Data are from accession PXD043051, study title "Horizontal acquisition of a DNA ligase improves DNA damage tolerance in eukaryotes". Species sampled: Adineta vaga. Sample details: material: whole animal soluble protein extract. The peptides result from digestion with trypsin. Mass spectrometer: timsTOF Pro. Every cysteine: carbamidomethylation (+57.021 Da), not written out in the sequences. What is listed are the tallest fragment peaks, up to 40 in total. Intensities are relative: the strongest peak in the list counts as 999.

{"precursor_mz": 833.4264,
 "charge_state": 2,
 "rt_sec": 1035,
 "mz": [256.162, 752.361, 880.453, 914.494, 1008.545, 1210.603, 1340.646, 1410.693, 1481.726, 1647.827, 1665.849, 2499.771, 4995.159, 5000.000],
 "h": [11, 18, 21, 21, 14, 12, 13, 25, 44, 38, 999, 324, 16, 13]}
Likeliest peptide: ALAAESDKKYDEVAR
Confidence: fairly confident
Precursor mass error: +0.8 ppm | Backbone bonds with an ion: 6 of 14 | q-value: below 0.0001 | Precursor neutral mass: 1664.838 Da
Matched peaks: y6 752.36, y7 880.45, y8 1008.55, y10 1210.60, y12 1410.69, y13 1481.73, b3 256.16, b9 914.49, p 1665.85